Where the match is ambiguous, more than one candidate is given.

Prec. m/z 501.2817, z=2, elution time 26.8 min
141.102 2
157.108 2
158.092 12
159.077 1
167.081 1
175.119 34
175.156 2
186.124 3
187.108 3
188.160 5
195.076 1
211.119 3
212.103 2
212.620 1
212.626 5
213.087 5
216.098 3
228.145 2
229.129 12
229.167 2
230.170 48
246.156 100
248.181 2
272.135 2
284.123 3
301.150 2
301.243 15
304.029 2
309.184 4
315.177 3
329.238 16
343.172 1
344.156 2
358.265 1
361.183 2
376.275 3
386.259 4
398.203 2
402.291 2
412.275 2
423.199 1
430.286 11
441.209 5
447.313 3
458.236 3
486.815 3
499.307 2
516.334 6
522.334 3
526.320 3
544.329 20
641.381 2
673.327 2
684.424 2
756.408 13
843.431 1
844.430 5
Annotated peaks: {"157.108": "y1-H2O", "158.092": "y1-NH3", "175.119": "y1", "212.103": "internal NP", "213.087": "internal PN(+0.98)", "216.098": "internal TN", "228.145": "y2-H2O", "229.129": "y2-NH3", "230.170": "whole tag", "246.156": "y2", "284.123": "internal PN(+0.98)A", "301.243": "a1", "329.238": "b1", "343.172": "y3-H2O", "344.156": "y3-NH3", "361.183": "y3", "402.291": "a2", "412.275": "b2-H2O", "430.286": "b2", "441.209": "y4-NH3", "458.236": "y4", "516.334": "a3", "526.320": "b3-H2O", "544.329": "b3", "641.381": "b4", "673.327": "y6", "756.408": "b5"}
Proposed peptide: (+229.16)-VTNPN(+0.98)AR - 99%
Modifications: a TMT 6/10/11-plex tag on the N-terminus and deamidation on N5
Molecular formula: C39[13C]4H73N12[15N]O14
Calculated mass: 1000.5504 Da
Precursor mass error: -1.6 ppm
Intensity explained: 82%
Bond coverage: 6 of 6
Source protein: Large ribosomal subunit protein eL32 (Rpl32, P62911)
Organism: Mus musculus
Order not shown by the fragments: none

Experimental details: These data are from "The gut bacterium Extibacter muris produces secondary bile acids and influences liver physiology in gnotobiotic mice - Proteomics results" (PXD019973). The sample analysed here came from Mus musculus. The sample: material: liver. The digesting enzyme was trypsin. The instrument used was Q Exactive HF.